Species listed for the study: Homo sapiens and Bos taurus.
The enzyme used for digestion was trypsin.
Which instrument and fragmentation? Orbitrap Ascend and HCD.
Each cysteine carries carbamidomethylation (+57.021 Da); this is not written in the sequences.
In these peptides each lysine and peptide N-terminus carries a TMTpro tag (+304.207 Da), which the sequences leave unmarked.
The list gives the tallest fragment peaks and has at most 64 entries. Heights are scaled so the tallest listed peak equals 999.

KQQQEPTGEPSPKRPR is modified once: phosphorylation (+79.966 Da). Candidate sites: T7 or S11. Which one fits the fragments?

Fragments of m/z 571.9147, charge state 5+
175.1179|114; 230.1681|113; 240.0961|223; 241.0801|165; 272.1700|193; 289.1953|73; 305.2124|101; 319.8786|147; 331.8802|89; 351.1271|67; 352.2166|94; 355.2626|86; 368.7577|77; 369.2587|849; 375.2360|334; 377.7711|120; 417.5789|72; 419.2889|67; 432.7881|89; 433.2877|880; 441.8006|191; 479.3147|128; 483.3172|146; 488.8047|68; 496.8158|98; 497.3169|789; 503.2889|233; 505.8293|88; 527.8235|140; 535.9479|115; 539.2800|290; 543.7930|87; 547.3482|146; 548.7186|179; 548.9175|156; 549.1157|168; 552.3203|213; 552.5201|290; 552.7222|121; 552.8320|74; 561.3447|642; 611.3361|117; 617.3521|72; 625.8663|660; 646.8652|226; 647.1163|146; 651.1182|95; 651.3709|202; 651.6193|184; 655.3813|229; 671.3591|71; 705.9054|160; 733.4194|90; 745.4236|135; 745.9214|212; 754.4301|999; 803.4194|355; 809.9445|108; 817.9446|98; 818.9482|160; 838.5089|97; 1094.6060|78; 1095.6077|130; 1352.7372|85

It sits on S11: KQQQEPTGEPS[+79.9663]PKRPR. Ion evidence (y7++ at 611.3361 and b9++ at 817.9446) fits S11, not T7.

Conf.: 99%
Matched peaks:
175.1179  y1
272.1700  y2
479.3147  y5++
319.8786  y5+++
611.3361  y7++
803.4194  y11++
535.9479  y11+++
369.2587  b1++
433.2877  b2++
497.3169  b3++
561.3447  b4++
625.8663  b5++
817.9446  b9++
655.3813  y9-H3PO4++
705.9054  y10-H3PO4++
754.4301  y11-H3PO4++
818.9482  y12-H3PO4++
488.8047  b3-NH3++
552.8320  b4-NH3++
617.3521  b5-NH3++
552.3203  p-H3PO4^5
305.2124  cleaved tag
552.5201  p-H3PO4^5 isotope
552.7222  p-H3PO4^5 2nd isotope